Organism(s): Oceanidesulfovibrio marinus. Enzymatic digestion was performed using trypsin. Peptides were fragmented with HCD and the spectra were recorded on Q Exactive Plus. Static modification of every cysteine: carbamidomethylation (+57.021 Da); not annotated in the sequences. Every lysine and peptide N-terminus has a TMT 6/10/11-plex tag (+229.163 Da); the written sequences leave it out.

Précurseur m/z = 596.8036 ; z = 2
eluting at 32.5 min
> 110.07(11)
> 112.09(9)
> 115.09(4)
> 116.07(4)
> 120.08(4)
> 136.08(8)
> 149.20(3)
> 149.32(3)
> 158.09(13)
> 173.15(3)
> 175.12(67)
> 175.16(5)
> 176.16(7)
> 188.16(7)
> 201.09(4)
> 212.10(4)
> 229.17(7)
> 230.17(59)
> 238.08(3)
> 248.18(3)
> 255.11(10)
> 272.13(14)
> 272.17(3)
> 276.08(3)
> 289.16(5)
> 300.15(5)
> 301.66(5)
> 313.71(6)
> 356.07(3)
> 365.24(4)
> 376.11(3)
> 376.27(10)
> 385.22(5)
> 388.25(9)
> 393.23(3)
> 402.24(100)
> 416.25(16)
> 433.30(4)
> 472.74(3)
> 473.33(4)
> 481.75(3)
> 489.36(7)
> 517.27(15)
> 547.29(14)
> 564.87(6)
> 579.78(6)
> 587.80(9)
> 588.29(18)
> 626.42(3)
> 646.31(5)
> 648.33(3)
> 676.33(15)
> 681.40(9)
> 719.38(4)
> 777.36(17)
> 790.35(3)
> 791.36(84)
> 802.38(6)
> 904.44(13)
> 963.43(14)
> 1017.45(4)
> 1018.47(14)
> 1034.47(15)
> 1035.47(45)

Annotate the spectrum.
- y1 +R, 175.12
- y2 +N, 289.16
- y3 +L, 402.24
- y4 +D, 517.27
- y5 +E, 646.31
- y6 +M, 777.36
- b1 +W, 416.25
- b2 +M, 547.29
- b3 +E, 676.33
- b4 +D, 791.36
- b5 +L, 904.44
- y1-NH3, 158.09
- y2-NH3, 272.13
- y3-NH3, 385.22
- a1, 388.25
- a3, 648.33
- precursor-H2O++, 587.80
- precursor-NH3++, 588.29
- int MED, 376.11
- imm(R-NH3), 112.09
- whole tag, 230.17

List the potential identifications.
WMEDLNR
Reliability: 99%